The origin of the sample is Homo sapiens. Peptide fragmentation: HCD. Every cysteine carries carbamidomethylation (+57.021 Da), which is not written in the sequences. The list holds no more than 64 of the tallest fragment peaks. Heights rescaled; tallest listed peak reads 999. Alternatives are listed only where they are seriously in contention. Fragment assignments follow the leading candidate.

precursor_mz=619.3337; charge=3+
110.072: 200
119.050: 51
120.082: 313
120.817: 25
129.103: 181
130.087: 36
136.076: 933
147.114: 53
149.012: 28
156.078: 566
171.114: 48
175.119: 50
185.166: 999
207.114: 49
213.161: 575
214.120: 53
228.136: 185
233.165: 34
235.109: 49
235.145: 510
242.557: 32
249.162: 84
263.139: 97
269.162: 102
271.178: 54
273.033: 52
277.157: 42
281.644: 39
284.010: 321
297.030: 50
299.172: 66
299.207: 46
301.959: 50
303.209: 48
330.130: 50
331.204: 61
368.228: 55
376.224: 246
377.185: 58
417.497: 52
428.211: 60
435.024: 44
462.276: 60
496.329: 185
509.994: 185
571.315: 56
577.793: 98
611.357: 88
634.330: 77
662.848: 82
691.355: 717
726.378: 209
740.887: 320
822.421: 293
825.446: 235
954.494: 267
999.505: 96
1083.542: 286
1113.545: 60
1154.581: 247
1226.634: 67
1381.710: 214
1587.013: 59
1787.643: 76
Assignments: 110.072 imm. H, 136.076 imm. Y, 156.078 y1, 171.114 internal GL, 185.166 a2, 213.161 b2, 214.120 internal VGG, 228.136 internal GGL, 235.145 internal YV-CO, 249.162 internal LY-CO, 263.139 internal YV, 269.162 y2, 277.157 internal LY, 299.172 internal GGLA, 330.130 internal AEE, 368.228 y3, 376.224 b3, 377.185 internal YVGG, 496.329 y4, 571.315 b6-H2O, 577.793 y10++, 611.357 y5, 634.330 y11++, 662.848 y12++, 691.355 y13++, 726.378 y6, 740.887 y14++, 822.421 y15++, 825.446 y7, 954.494 y8, 1083.542 y9, 1154.581 y10, 1381.710 y13
What it could be:
  VLYVGGLAEEVDDKVLH: 99%
Mods: none; Formula: C84H134N20O27; From protein: Peptidyl-prolyl cis-trans isomerase E (PPIE, Q9UNP9); Location: 7-23; Organism: Homo sapiens